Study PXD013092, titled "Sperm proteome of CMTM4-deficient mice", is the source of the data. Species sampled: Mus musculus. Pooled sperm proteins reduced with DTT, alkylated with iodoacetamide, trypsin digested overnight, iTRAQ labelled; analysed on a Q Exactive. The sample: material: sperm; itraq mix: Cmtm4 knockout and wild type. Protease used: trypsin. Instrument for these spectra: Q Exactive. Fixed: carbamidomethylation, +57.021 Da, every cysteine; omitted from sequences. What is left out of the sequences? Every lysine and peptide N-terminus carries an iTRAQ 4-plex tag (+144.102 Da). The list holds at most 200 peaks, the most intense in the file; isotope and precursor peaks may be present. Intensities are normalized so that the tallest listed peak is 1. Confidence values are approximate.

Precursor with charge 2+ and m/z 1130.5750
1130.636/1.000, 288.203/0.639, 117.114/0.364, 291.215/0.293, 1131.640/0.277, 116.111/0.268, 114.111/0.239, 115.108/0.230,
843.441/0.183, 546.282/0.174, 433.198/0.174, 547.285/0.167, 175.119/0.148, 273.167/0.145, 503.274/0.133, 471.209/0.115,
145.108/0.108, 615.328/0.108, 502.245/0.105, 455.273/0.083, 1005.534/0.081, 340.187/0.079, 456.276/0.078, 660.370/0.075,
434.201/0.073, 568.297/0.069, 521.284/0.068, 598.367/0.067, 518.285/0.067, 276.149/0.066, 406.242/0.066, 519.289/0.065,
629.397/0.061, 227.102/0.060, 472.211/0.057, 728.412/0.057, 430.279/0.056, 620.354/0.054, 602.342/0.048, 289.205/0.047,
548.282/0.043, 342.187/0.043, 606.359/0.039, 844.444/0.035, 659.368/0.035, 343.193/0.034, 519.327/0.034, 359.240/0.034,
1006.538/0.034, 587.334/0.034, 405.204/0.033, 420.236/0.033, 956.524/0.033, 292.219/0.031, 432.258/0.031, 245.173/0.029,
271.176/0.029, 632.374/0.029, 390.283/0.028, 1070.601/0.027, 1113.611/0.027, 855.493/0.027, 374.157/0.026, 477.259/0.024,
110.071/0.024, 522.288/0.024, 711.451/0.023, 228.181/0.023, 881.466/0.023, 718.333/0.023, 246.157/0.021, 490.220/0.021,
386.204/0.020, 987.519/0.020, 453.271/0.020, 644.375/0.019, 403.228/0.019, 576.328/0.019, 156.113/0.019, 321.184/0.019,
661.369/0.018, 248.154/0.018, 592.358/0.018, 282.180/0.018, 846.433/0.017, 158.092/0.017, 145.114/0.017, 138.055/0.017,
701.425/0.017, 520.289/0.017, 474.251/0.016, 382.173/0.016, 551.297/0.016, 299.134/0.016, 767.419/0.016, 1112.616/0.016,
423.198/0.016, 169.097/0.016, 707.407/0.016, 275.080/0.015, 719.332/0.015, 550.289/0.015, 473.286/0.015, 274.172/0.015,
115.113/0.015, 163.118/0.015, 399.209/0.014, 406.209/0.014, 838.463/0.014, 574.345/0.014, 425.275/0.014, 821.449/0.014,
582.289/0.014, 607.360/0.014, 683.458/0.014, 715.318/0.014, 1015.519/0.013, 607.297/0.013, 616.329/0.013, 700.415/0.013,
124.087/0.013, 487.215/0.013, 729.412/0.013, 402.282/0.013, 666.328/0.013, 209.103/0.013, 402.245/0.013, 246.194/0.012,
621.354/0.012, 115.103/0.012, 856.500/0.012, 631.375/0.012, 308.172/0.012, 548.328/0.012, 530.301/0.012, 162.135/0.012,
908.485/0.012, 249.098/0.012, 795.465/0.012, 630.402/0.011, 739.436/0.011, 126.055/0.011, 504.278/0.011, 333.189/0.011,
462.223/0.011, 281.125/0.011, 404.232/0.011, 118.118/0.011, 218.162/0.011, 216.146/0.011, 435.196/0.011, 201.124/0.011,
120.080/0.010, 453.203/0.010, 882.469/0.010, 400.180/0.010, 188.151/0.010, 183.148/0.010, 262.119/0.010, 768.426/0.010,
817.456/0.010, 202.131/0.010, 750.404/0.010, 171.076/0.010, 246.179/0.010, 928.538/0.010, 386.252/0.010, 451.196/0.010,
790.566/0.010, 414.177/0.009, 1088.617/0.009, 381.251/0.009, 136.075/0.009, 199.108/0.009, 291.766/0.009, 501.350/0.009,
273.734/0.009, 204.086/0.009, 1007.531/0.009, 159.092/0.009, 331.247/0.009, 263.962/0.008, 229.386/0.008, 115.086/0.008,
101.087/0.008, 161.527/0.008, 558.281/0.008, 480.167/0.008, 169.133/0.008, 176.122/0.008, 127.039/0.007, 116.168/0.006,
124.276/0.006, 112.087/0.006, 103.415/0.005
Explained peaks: [(291.215, "y1 +K"), (406.242, "y2 +D"), (519.327, "y3 +I"), (606.359, "y4 +S"), (707.407, "y5 +T"), (821.449, "y6 +N"), (908.485, "y7 +S"), (1005.534, "y8 +P"), (503.274, "y8++"), (273.167, "b1 +Q"), (420.236, "b2 +F"), (521.284, "b3 +T"), (620.354, "b4 +V"), (767.419, "b5 +F"), (881.466, "b6 +N"), (987.519, "y8-H2O"), (551.297, "y9-NH3++"), (602.342, "b4-H2O"), (245.173, "a1"), (592.358, "a4"), (281.125, "internal PSN-H2O"), (299.134, "internal PSN"), (400.180, "internal PSNT"), (487.215, "internal PSNTS"), (120.080, "F immonium"), (145.108, "whole tag"), (114.111, "reporter ion"), (115.103, "reporter ion"), (115.108, "reporter ion"), (115.113, "reporter ion"), (116.111, "reporter ion"), (117.114, "reporter ion"), (118.118, "reporter ion M+1"), (246.179, "a1 M+1"), (274.172, "b1 M+1"), (292.219, "y1 M+1"), (522.288, "b3 M+1"), (607.360, "y4 M+1"), (621.354, "b4 M+1"), (768.426, "b5 M+1"), (882.469, "b6 M+1"), (1006.538, "y8 M+1")]
Sequence: QFTVFNCTLPSNTSIDK
Probability: 99%
Lower-ranked matches: -
Modifications: only the fixed ones; Formula: C94[13C]6H158N24[15N]2O31S; Mass error: -4.2 ppm; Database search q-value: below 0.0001; Source protein: Dynein axonemal heavy chain 8 (Dnah8, Q91XQ0); Order taken from the database: C7-L9